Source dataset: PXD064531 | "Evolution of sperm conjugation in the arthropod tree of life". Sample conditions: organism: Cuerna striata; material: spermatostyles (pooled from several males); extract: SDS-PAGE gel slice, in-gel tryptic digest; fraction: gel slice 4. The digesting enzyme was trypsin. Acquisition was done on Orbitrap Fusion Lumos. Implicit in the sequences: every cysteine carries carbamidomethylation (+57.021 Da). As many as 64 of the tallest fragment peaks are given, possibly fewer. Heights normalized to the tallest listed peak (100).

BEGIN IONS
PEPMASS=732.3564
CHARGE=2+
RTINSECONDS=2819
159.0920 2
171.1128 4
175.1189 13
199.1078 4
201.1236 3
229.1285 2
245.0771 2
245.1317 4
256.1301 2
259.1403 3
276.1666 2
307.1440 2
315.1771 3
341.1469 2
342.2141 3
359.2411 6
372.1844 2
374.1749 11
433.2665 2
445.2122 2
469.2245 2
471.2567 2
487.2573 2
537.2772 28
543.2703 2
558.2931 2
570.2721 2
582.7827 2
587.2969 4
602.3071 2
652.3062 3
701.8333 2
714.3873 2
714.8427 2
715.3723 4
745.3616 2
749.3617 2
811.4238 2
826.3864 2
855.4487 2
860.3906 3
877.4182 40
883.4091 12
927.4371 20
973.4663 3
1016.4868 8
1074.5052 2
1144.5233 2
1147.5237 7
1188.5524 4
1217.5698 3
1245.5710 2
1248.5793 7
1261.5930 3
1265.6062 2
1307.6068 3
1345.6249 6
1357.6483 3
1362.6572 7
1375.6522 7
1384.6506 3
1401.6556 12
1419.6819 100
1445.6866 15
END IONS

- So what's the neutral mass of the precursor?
  In daltons, 1462.698, from (m/z − 1.00728) × 2.

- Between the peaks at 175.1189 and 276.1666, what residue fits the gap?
  Here the gap is 101.0477, a match for threonine (T) with its residue mass of 101.0477.

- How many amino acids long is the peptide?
  Peptide length = 12 residues.

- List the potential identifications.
  TPTMRPQDFNTR
Probability: 99%

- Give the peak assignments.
  171.1128,a2
175.1189,y1
199.1078,b2
259.1403,y2-NH3
276.1666,y2
341.1469,internal PQD
537.2772,y4
570.2721,b5-NH3
582.7827,y9 2+
587.2969,b5
652.3062,y5
860.3906,y7-NH3
877.4182,y7
927.4371,b8
1016.4868,y8-NH3
1074.5052,b9
1147.5237,y9-NH3
1188.5524,b10
1248.5793,y10-NH3
1265.6062,y10
1345.6249,y11-NH3
1362.6572,y11

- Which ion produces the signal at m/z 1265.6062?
  The peak at m/z 1265.6062 comes from y10, that is, the last 10 residues (TMRPQDFNTR), charge 1+.

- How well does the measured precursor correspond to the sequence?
  Using the theoretical m/z of 732.3566, one obtains an error of -0.3 ppm.